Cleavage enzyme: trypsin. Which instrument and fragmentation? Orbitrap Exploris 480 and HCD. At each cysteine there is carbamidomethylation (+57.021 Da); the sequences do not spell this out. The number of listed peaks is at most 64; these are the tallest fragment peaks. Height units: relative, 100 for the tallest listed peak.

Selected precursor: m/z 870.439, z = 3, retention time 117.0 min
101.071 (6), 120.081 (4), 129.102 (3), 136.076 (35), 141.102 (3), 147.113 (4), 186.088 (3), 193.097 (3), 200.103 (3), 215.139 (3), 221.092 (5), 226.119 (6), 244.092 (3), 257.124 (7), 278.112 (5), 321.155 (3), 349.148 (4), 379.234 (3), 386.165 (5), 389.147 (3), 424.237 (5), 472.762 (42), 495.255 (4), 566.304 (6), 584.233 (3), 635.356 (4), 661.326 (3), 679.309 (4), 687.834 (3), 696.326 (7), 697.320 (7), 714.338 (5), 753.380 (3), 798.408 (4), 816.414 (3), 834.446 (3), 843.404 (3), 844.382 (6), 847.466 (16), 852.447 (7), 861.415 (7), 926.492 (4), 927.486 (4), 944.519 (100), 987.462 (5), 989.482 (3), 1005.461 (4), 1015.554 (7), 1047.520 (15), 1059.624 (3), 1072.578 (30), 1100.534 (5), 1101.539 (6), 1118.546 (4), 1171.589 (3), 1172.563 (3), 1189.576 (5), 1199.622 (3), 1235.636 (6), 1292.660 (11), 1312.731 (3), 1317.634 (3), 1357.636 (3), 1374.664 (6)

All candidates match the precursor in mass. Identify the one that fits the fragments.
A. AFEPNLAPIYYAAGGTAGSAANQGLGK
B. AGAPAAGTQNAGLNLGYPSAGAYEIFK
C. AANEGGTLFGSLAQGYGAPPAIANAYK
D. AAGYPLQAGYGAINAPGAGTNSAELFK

C
Matched b and y ions stand at 1 for A, 2 for B, 19 for C and 2 for D.

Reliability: 0.99
Fragment annotation: 101.071 Imm-Q, 120.081 Imm-F, 129.102 y1-H2O, 136.076 Imm-Y, 147.113 y1, 186.088 int(AN), 193.097 int(GY-CO), 200.103 int(AQ), 215.139 int(TL), 221.092 int(GY), 226.119 int(GAP), 244.092 int(NE), 257.124 b3, 278.112 int(GYG), 349.148 int(QGY), 379.234 int(PPAI), 386.165 b4, 424.237 y8^2, 472.762 y9^2, 495.255 y4, 584.233 b7-NH3, 696.326 b8-H2O, 697.320 b8-NH3, 714.338 b8, 843.404 b9-H2O, 844.382 b9-NH3, 847.466 y8, 861.415 b9, 927.486 y9-NH3, 944.519 y9, 1005.461 b11, 1015.554 y10, 1072.578 y11, 1100.534 b12-H2O, 1101.539 b12-H2O iso1, 1118.546 b12, 1172.563 b13-NH3, 1189.576 b13, 1235.636 y12, 1292.660 y13, 1317.634 b14, 1357.636 b15-NH3, 1374.664 b15